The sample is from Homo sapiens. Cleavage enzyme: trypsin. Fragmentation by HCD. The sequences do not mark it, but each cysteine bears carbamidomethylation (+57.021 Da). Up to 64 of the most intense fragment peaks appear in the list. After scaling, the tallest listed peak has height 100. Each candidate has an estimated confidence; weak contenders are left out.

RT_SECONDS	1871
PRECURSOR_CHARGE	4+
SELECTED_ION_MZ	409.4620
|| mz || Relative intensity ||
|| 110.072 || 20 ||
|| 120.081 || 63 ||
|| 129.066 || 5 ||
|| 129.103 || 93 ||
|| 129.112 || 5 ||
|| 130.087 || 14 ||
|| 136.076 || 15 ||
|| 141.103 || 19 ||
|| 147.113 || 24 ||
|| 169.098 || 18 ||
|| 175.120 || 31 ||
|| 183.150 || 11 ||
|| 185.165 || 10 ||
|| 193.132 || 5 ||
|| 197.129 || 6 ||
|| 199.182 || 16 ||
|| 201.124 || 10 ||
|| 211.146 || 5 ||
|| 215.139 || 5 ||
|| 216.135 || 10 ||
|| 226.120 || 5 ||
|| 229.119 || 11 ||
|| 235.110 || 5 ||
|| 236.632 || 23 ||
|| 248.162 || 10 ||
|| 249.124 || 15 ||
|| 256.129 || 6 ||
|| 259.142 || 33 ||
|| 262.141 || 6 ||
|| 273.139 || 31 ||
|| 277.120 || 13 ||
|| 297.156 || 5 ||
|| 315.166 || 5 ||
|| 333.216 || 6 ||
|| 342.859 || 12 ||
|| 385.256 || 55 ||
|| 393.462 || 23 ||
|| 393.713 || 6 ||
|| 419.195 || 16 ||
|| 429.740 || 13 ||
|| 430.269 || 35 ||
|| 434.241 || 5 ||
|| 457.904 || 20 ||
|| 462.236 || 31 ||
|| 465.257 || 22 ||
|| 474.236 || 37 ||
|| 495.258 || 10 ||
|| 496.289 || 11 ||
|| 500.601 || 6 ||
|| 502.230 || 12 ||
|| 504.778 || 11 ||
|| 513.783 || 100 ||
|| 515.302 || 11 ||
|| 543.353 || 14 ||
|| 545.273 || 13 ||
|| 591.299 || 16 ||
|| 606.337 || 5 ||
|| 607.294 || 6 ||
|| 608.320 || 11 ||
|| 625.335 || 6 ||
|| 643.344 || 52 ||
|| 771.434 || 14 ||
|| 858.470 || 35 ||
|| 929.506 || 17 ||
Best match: AKDFM[Oxidation]PASKEEPIR (near certain, 99%)
PTMs: oxidation on M5 | Elemental formula: C71H115N19O23S | Calculated mass: 1633.8134 Da | Intensity explained: 51% | Source protein: Telomerase-binding protein EST1A (SMG6, Q86US8) | Organism: Homo sapiens | Observed mass: 1633.819 Da
What each peak is: 120.081 imm. F; 141.103 int. PA-28; 169.098 int. PA; 175.120 y1; 183.150 int. PI-28; 193.132 y3^2; 211.146 int. PI; 216.135 int. SK; 256.129 int. PAS; 297.156 b3-18; 315.166 b3; 342.859 y9^3; 385.256 y3; 393.462 precursor-64^4; 393.713 precursor-64^4 isotope; 429.740 y7^2; 434.241 a4; 462.236 b4; 465.257 y8^2; 496.289 y4-18; 504.778 y9-18^2; 513.783 y9^2; 545.273 b5-64; 625.335 y5-18; 643.344 y5; 771.434 y6; 858.470 y7; 929.506 y8